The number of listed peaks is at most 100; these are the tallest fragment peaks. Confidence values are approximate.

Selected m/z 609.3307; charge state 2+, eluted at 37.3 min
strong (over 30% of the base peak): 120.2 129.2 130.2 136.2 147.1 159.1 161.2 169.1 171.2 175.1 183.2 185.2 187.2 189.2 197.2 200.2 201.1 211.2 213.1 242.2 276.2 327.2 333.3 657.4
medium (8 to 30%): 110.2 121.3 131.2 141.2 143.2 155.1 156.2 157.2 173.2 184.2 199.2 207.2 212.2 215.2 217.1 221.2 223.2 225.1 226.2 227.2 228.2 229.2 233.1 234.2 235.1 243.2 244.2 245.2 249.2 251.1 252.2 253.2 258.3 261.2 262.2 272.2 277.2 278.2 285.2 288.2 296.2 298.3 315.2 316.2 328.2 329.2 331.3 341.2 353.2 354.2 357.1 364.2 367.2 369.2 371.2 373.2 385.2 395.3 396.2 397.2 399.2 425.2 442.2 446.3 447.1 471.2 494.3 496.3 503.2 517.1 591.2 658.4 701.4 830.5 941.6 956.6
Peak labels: {"147.1": "y1", "333.3": "y2", "446.3": "y3", "830.5": "y7", "189.2": "b2", "129.2": "y1-H2O", "315.2": "y2-H2O", "171.2": "b2-H2O", "242.2": "b3-H2O", "371.2": "b4-NH3", "161.2": "a2", "517.1": "b5 or y4", "701.4": "b7 or y6", "159.1": "imm(W)"}
Candidate sequences:
#1 TSAQELAALWK	almost certain, 99%
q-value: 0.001
Protein: Motile sperm domain-containing protein 2 (409739, A0A7M7TEZ2)
Species: Apis mellifera
Order not fixed by the main ion series: T1-S2, A3-Q4, E5-A8

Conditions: The sample derives from Apis mellifera. Sample details: material: hemocytes; extract: cell-surface tryptic shaving peptides. Protein digestion was performed with trypsin. Instrument: Orbitrap Exploris 240, HCD. Fragments were measured at unit resolution, so match them within 0.5 m/z.